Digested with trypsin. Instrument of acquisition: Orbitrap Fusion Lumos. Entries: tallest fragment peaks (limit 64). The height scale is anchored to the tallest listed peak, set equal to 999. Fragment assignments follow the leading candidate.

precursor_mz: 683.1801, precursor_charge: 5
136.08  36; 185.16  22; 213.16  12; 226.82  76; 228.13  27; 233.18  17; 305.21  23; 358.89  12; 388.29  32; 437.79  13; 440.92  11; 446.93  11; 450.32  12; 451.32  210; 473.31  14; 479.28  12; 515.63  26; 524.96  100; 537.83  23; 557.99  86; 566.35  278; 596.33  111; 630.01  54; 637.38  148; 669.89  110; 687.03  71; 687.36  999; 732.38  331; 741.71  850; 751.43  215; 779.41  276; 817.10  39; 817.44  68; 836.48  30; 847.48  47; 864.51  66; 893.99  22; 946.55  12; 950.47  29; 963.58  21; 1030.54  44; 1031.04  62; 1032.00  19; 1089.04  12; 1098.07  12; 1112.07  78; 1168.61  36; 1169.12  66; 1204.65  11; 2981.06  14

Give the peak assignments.
* 451.32 = y1 +K[+304.2071]
* 566.35 = y2 +D
* 637.38 = y3 +A
* 751.43 = y4 +N
* 864.51 = y5 +L
* 963.58 = y6 +V
* 437.79 = b2++ +[+304.2071]-HK[+304.2071]
* 473.31 = b3++ +A
* 537.83 = b4++ +E
* 358.89 = b4+++
* 669.89 = b6++ +YT
* 446.93 = b6+++
* 479.28 = b7+++ +P
* 524.96 = b8+++ +H
* 836.48 = b9++ +V
* 557.99 = b9+++
* 893.99 = b10++ +D
* 596.33 = b10+++
* 630.01 = b11+++ +T
* 1030.54 = b13++ +GD
* 687.36 = b13+++
* 1112.07 = b14++ +Y
* 741.71 = b14+++
* 1168.61 = b15++ +I
* 779.41 = b15+++
* 817.10 = b16+++ +I
* 847.48 = y5-NH3
* 946.55 = y6-NH3
* 185.16 = int IV-CO
* 213.16 = int IV
* 228.13 = int LN
* 136.08 = Imm-Y
* 305.21 = tag ion
* 817.44 = b16+++ isotope
* 1031.04 = b13++ isotope
* 1169.12 = b15++ isotope

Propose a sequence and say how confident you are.
- [+304.2071]-HK[+304.2071]AEYTPHVDTGDYIIVLNADK[+304.2071] (confidence 99%)

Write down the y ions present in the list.
y1, y2, y3, y4, y5 and y6.

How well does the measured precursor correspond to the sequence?
The m/z calculates to 683.1804, so the error is -0.4 ppm.

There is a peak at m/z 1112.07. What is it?
The peak at m/z 1112.07 comes from b14++, that is, the first 14 residues (HKAEYTPHVDTGDY), charge 2+.